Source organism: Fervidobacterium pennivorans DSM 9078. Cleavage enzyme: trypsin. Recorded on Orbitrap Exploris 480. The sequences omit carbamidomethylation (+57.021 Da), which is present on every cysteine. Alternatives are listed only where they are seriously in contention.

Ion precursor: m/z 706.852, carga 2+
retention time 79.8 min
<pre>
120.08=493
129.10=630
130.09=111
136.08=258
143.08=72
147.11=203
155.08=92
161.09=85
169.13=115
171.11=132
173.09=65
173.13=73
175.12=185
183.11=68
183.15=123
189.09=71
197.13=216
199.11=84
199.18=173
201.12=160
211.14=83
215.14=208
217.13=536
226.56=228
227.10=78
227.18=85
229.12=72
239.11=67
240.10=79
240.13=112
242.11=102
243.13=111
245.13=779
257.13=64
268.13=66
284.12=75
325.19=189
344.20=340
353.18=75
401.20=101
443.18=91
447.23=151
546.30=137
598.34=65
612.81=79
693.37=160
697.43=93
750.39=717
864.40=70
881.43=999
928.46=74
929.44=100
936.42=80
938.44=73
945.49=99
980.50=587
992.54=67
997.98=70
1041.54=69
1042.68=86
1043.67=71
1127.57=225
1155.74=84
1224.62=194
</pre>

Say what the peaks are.
y1: 175.12
y5: 447.23
y6: 546.30
y7: 693.37
y8: 750.39
y9: 881.43
y10: 980.50
y11: 1127.57
y12: 1224.62
y12++: 612.81
b2: 189.09
y9-NH3: 864.40
b3-H2O: 268.13
a2: 161.09
int(PFV): 344.20
immonium F: 120.08

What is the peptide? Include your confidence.
STPFVMGFVSAGGR
How sure: very strong, 99%
Also possible: none

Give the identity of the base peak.
The signal at m/z 881.43 corresponds to y9, namely the last 9 residues (MGFVSAGGR), charge 1+.

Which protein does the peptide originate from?
Transcription termination/antitermination protein NusG (nusG, H9UCM8), residues 253 to 266.